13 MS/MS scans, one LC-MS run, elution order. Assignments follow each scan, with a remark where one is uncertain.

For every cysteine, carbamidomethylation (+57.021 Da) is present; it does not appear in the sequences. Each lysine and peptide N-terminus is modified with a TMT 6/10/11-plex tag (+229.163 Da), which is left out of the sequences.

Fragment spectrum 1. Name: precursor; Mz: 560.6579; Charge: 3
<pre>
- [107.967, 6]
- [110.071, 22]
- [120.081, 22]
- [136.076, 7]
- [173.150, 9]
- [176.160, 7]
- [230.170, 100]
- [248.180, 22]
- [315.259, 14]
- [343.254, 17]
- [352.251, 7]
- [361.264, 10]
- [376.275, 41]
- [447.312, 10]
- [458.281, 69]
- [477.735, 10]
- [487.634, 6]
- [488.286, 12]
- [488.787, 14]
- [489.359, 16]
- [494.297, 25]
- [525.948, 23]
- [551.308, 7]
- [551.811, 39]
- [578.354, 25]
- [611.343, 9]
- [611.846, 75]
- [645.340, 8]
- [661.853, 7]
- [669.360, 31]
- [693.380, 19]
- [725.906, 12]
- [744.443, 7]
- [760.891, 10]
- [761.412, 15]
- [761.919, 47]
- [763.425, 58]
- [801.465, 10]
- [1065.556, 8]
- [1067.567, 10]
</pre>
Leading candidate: LN(+0.98)KGDDMAK 0.99
Bonds covered: 6 of 8
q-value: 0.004
Order taken from the database: K3-D5
Peak assignments: y1 +K 376.275; y2 +A 447.312; y3 +M 578.354; y4 +D 693.380; y7^2 +KGD 611.846; y8^2 +N(+0.98) 669.360; b1 +L 343.254; b2 +N(+0.98) 458.281; b5^2 +KGD 494.297; b6^2 +D 551.811; a1 315.259; int. N(+0.98)KGD 645.340; whole tag 230.170

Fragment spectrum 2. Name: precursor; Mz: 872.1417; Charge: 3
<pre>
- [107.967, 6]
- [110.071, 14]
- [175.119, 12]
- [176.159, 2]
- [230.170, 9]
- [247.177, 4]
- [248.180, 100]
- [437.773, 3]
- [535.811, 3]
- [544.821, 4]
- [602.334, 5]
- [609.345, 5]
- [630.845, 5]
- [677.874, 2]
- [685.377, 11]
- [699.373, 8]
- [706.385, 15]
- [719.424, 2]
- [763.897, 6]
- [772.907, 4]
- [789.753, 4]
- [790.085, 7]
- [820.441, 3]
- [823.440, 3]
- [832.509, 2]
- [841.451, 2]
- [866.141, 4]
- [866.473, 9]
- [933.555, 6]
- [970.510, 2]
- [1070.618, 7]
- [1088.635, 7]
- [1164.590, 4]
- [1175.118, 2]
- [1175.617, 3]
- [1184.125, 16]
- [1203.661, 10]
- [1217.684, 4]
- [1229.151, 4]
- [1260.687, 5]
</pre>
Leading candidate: unassigned

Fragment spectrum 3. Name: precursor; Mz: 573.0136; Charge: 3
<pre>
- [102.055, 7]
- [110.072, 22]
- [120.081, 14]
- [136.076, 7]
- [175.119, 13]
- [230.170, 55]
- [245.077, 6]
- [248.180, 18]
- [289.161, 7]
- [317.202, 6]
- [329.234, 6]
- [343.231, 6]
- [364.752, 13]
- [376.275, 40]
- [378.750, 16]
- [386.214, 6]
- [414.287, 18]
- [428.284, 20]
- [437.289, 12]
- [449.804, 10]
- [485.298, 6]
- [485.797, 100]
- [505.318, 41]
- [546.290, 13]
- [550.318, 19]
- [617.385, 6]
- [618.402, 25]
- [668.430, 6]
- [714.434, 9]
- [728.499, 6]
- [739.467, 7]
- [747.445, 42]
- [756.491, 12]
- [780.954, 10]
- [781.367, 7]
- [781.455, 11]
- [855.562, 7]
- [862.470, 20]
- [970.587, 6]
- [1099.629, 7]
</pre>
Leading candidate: RLVSAVN(+0.98)EIEK 0.99
Bonds covered: 7 of 10
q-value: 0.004
Order taken from the database: R1-S4
Peak assignments: y1 +K 376.275; y2 +E 505.318; y3 +I 618.402; y4 +E 747.445; y5 +N(+0.98) 862.470; b4^2 343.231; b5 +A 756.491; b5^2 378.750; b6 +V 855.562; b6^2 428.284; b7 +N(+0.98) 970.587; b7^2 485.797; b8 +E 1099.629; b8^2 550.318; b4-17 668.430; b5-17 739.467; a5 728.499; int. N(+0.98)E 245.077; Imm-E 102.055; whole tag 230.170

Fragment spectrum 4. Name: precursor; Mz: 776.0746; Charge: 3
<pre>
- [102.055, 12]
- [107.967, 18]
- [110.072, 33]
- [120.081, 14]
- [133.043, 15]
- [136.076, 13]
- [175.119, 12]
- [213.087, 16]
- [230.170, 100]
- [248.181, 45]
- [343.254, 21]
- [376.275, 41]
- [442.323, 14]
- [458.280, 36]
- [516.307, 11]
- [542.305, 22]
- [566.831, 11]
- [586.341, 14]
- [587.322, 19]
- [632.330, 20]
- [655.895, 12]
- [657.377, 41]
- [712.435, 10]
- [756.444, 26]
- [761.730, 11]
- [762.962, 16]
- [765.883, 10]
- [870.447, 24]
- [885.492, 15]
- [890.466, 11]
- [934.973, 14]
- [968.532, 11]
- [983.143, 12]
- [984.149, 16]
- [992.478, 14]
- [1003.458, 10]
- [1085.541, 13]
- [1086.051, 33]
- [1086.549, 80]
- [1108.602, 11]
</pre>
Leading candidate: LDEPLHEGFAPQTTYK, carrying a sodium ion in place of a proton (+21.982 Da) at an undetermined site 0.40
Peak assignments: y1 +K 376.275; y13^2 870.447; y14^2 +E 934.973; y15^2 +D 992.478; b1 +L 343.254; b2 +D 458.280; b3 +E 587.322; b7 1085.541; Imm-E 102.055; Imm-H 110.072; Imm-F 120.081; Imm-Y 136.076; whole tag 230.170

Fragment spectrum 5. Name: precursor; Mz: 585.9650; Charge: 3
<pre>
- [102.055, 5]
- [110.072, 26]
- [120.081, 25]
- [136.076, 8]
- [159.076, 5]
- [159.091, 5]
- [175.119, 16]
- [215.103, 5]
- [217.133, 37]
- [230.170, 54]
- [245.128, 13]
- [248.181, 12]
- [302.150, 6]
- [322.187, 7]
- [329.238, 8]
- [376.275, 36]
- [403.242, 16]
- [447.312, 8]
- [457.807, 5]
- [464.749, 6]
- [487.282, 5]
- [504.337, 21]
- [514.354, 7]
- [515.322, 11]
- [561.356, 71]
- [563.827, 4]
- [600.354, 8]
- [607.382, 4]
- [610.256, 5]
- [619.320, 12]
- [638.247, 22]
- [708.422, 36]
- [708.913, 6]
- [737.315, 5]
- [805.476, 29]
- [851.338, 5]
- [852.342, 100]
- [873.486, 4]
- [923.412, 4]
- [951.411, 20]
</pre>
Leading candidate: CSCVDVPFGGAK at M+1 0.90
Bonds covered: 6 of 11
Order taken from the database: C1-V6
Peak assignments: y1 +K 376.275; y2 +A 447.312; y3 +G 504.337; y4 +G 561.356; y5 +F 708.422; y6 +P 805.476; y6^2 403.242; int. PFG 302.150; Imm-F 120.081; whole tag 230.170

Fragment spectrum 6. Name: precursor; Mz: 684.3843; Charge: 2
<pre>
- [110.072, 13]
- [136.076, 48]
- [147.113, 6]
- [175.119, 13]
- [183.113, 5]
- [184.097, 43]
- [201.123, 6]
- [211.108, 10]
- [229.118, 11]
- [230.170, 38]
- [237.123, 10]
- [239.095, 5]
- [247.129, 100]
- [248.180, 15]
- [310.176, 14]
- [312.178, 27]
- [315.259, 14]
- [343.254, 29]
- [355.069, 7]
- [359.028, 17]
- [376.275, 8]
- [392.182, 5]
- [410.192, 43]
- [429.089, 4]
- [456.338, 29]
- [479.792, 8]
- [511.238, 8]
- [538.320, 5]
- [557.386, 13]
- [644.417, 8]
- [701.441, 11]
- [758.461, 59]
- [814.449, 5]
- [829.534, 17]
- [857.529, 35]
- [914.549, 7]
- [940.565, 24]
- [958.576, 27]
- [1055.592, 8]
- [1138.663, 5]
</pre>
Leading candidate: LLQELNDHR at M+1 0.98
Bonds covered: 5 of 8
Order taken from the database: Q3-N6
Peak assignments: y1 +R 175.119; y2 +H 312.178; b1 +L 343.254; b2 +L 456.338; b6 940.565; b7 +D 1055.592; a1 315.259; Imm-H 110.072; whole tag 230.170

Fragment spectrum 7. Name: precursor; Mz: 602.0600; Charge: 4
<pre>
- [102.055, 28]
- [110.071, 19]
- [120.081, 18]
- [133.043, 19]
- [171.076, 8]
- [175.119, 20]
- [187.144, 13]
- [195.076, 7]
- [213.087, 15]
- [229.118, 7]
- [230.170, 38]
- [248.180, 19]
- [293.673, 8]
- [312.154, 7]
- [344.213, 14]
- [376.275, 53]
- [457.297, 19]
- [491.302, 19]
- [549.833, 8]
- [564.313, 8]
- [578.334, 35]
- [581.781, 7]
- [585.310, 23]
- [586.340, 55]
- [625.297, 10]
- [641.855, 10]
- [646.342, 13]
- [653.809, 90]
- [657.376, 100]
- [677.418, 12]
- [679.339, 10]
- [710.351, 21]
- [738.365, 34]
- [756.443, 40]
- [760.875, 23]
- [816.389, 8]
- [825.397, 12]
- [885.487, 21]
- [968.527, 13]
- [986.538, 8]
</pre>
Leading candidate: not identified

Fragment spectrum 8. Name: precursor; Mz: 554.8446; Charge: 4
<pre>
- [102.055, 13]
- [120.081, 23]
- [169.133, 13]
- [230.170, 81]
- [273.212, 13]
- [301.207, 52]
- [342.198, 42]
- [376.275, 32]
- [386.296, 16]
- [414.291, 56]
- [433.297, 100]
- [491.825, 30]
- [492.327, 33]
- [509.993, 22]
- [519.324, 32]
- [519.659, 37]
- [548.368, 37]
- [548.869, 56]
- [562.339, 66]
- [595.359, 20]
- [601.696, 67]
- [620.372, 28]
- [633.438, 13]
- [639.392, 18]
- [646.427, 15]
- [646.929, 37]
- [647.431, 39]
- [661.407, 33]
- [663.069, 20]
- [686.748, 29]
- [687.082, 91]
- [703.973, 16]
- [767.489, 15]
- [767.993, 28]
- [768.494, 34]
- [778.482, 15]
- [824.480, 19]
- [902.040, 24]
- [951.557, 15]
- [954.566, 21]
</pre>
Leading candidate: AIPGGKLPVLEVEGK plus a sodium ion in place of a proton (+21.982 Da), site not determined 0.90
Peak assignments: y1 +K 376.275; y2 +G 433.297; y3 +E 562.339; y4 +V 661.407; y13^2 902.040; y13^3 601.696; y14^3 +I 639.392; b1 +A 301.207; b2 +I 414.291; b6^2 491.825; b7^2 +L 548.368; b9^2 +PV 646.427; b11^2 +LE(+21.98) 778.482; a1 273.212; a2 386.296; Imm-E 102.055; whole tag 230.170; b6^2+i 492.327

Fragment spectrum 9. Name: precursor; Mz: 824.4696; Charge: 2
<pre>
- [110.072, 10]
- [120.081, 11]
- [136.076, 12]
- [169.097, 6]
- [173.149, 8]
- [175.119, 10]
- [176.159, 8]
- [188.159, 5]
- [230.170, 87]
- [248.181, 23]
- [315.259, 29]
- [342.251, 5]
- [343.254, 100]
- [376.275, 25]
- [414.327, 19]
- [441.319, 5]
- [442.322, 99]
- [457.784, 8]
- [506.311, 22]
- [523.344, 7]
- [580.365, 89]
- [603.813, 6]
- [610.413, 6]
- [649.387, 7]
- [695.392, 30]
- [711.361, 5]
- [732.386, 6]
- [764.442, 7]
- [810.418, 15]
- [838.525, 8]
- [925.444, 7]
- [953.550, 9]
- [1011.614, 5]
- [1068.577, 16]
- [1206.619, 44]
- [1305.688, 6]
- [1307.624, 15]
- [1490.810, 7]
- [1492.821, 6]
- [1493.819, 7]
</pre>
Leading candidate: LVPALDDN(+0.98)GFK 0.99
Bonds covered: 9 of 10
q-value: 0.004
Order taken from the database: P3-A4
Peak assignments: y1 +K 376.275; y2 +F 523.344; y3 +G 580.365; y4 +N(+0.98) 695.392; y5 +D 810.418; y6 +D 925.444; y9 +PAL 1206.619; y9^2 603.813; y10 +V 1305.688; b1 +L 343.254; b2 +V 442.322; b4 +PA 610.413; b6 +LD 838.525; b7 +D 953.550; b8 +N(+0.98) 1068.577; a1 315.259; a2 414.327; int. PA 169.097; Imm-F 120.081; whole tag 230.170

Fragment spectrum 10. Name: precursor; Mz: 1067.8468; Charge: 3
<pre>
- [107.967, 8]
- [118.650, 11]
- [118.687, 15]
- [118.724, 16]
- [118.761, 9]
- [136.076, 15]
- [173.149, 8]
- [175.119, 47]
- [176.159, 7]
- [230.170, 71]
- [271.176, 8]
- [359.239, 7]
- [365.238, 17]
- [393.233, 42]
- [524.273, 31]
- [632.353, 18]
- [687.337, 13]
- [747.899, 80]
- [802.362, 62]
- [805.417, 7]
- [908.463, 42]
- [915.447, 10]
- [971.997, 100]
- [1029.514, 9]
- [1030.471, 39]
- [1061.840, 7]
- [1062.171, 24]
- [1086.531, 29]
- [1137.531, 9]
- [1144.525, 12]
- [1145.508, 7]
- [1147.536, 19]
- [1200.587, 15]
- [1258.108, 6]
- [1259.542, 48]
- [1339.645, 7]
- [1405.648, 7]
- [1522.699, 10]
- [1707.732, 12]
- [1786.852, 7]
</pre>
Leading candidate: YMYDIDNN(+0.98)GYLDKNDFECLALR 0.98
Bonds covered: 15 of 21
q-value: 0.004
Order taken from the database: G9-L11, N14-D15, F16-E17, C18-L19, A20-L21
Peak assignments: y1 +R 175.119; y3 +AL 359.239; y5 +CL 632.353; y7 +FE 908.463; y9 +ND 1137.531; y10^2 +K 747.899; y11^2 +D 805.417; y14^2 +GYL 971.997; y15^2 +N(+0.98) 1029.514; y16^2 +N 1086.531; y18^2 +ID 1200.587; y19^2 +D 1258.108; b1 +Y 393.233; b2 +M 524.273; b3 +Y 687.337; b4 +D 802.362; b5 +I 915.447; b6 +D 1030.471; b7 +N 1144.525; b8 +N(+0.98) 1259.542; b12 1707.732; b15^2 +KND 1147.536; y2-17 271.176; a1 365.238; precursor-18^3 1061.840; precursor-17^3 1062.171; Imm-Y 136.076; whole tag 230.170

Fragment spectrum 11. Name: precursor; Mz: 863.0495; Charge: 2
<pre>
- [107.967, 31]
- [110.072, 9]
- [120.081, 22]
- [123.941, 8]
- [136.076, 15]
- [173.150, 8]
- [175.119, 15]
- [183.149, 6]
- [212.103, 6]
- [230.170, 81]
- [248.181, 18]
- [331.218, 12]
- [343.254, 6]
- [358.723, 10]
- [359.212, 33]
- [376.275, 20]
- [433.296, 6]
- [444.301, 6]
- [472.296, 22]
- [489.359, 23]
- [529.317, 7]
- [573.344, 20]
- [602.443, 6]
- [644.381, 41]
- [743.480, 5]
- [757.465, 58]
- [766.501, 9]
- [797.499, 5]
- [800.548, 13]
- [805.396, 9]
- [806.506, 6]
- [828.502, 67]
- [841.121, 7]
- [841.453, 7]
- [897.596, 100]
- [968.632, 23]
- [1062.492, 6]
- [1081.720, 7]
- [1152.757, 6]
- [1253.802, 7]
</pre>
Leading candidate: EITALAPPTIKI 0.99
Bonds covered: 10 of 11
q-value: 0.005
Order taken from the database: P8-T9
Peak assignments: y2 +KI 489.359; y3 +I 602.443; y5 +PT 800.548; y6 +P 897.596; y7 +A 968.632; y8 +L 1081.720; y9 +A 1152.757; y10 +T 1253.802; b1 +E 359.212; b2 +I 472.296; b3 +T 573.344; b4 +A 644.381; b5 +L 757.465; b6 +A 828.502; b11^2 797.499; a1 331.218; a2 444.301; int. PPTIK 766.501; whole tag 230.170

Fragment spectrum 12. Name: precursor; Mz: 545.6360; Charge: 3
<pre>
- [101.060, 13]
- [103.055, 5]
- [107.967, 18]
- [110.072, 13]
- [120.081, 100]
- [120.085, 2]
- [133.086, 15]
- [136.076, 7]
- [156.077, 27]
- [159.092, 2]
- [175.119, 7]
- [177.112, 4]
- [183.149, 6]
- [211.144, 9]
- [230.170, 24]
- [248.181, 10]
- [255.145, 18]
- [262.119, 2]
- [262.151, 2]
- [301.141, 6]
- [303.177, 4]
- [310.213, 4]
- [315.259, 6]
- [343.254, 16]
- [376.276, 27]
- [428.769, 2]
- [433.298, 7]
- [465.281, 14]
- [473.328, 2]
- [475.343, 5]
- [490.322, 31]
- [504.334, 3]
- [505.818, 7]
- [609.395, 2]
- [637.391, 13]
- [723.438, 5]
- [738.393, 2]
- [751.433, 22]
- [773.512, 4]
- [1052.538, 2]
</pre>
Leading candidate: LFFNFGNTPIVH 0.99
Bonds covered: 7 of 11
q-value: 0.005
Order taken from the database: F5-T8, P9-I10
Peak assignments: y1 +H 156.077; y2 +V 255.145; y4 +PI 465.281; b1 +L 343.254; b2 +F 490.322; b3 +F 637.391; b4 +N 751.433; b7-17 1052.538; a1 315.259; a3 609.395; a4 723.438; int. PI-28 183.149; int. PI 211.144; int. FN 262.119; int. PIV 310.213; Imm-H 110.072; Imm-F 120.081; whole tag 230.170

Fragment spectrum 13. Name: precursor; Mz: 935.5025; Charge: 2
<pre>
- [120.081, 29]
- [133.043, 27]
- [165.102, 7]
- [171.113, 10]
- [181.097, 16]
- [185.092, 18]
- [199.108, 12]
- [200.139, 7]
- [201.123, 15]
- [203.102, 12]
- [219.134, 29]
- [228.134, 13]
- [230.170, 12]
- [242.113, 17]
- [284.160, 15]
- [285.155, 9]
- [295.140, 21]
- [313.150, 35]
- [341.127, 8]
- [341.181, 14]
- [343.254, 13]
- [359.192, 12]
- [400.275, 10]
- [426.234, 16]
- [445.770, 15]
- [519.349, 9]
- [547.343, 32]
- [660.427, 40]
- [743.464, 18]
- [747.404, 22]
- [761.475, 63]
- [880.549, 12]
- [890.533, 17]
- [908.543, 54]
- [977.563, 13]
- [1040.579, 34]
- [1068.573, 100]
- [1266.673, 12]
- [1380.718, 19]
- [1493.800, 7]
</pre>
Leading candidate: LGFLTFCPTNLGTTV 0.99
Bonds covered: 11 of 14
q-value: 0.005
Order taken from the database: P8-T9, G12-T13, T14-V15
Peak assignments: y2 +TV 219.134; b1 +L 343.254; b2 +G 400.275; b3 +F 547.343; b4 +L 660.427; b5 +T 761.475; b6 +F 908.543; b7 +C 1068.573; b9 +PT 1266.673; b10 +N 1380.718; b11 +L 1493.800; y2-18 201.123; y4-18 359.192; b5-18 743.464; b6-18 890.533; a3 519.349; a6 880.549; a7 1040.579; int. LG 171.113; int. PT-18 181.097; int. TT-18 185.092; int. PT 199.108; int. NL-28 200.139; int. TT 203.102; int. NL 228.134; int. NLG 285.155; int. PTN-18 295.140; int. PTN 313.150; int. PTNL 426.234; Imm-F 120.081; Imm-C(cam) 133.043; whole tag 230.170

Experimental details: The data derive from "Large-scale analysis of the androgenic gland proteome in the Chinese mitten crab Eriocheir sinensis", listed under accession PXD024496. Organism of origin: Eriocheir sinensis. Androgenic glands ground in liquid nitrogen, sonicated in lysis buffer, proteins digested; peptides likely fractionated and analysed by LC-MS/MS on a Q Exactive HF. The digestion used trypsin. Spectra were recorded on Q Exactive HF using HCD fragmentation.